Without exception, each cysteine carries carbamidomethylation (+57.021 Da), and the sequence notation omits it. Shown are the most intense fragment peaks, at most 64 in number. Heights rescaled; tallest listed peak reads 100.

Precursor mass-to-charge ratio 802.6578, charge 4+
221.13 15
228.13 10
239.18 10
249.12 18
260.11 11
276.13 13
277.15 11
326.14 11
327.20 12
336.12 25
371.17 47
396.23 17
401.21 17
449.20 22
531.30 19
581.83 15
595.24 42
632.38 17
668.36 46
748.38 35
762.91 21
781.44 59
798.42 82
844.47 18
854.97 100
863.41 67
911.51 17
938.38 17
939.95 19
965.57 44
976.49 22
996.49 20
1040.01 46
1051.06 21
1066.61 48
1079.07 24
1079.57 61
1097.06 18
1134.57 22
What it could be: {"QFGMMQSQIGYDILAEDTITALLHNNRK": "very likely, 90%"}
Mods: none; Formula: C139H223N39O44S2; Theoretical neutral mass: 3206.5853 Da; Share of listed intensity explained: 58%; Cleavages seen: 13 of 27; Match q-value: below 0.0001; Precursor neutral mass: 3206.602 Da; Order not fixed by the main ion series: Q1-F2, G3-M5, Q6-Q8, G10-D12, E16-I19, A21-L22, N25-K28
Peak assignments:
221.13 15 ?
228.13 10 ?
239.18 10 ?
249.12 18 ?
260.11 11 int. MQ
276.13 13 b2
277.15 11 ?
326.14 11 ?
327.20 12 ?
336.12 25 int. GYD
371.17 47 ?
396.23 17 ?
401.21 17 ?
449.20 22 int. IGYD
531.30 19 y4
581.83 15 y10-NH3 2+
595.24 42 b5
632.38 17 ?
668.36 46 y5
748.38 35 ?
762.91 21 y13 2+
781.44 59 y6
798.42 82 y14 2+
844.47 18 ?
854.97 100 y15 2+
863.41 67 ?
911.51 17 y16 2+
938.38 17 b8
939.95 19 ?
965.57 44 y8
976.49 22 ?
996.49 20 ?
1040.01 46 ?
1051.06 21 ?
1066.61 48 y9
1079.07 24 y19 2+
1079.57 61 y19 2+ iso1
1097.06 18 ?
1134.57 22 ?

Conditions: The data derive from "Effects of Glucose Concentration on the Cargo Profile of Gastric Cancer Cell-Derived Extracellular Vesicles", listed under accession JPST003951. Species: Mus musculus. The sample: strain: GAN-KP gastric cancer cells; material: extracellular vesicles from conditioned medium. Digestion protease: trypsin. The data come from Q Exactive.